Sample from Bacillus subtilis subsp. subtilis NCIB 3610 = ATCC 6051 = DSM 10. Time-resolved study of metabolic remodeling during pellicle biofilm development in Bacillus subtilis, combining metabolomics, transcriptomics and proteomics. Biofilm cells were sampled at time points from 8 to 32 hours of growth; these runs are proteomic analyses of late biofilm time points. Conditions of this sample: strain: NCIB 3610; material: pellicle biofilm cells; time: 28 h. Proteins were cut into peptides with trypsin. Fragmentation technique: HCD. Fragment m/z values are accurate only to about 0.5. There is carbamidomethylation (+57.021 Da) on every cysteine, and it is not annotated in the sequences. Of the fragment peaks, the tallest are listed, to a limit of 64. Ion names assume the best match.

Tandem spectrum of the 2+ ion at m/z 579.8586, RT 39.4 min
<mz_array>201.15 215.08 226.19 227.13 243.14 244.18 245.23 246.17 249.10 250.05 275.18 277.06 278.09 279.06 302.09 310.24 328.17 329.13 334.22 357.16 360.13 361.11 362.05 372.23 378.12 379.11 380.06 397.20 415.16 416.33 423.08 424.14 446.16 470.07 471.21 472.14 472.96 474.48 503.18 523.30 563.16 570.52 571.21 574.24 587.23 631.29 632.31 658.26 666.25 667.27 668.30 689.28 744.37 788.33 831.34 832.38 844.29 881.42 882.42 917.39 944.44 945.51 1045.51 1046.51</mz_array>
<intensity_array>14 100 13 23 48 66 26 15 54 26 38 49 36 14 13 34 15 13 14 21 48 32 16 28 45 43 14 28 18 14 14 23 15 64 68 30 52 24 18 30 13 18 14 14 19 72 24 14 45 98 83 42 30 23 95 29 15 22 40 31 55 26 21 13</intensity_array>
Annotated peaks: y2 = 275.18, y4 = 503.18, y5 = 574.24, y6 = 631.29, y7 = 744.37, y8 = 831.34, y9 = 944.44, y9²⁺ = 472.96, y10 = 1045.51, y10²⁺ = 523.30, b2 = 215.08, b3 = 328.17, b4 = 415.16, b4-H2O = 397.20, y6 isotope = 632.31, y8 isotope = 832.38, y9 isotope = 945.51, y10 isotope = 1046.51
Likeliest peptide: LTISLGALDKK
Confidence: 99%
Also possible: none
Monoisotopic mass: 1157.7020 Da | Precursor mass error: +0.6 ppm | Explained intensity: 32% | Bonds covered: 8 of 10 | Residues whose order the peaks leave open: L8-D9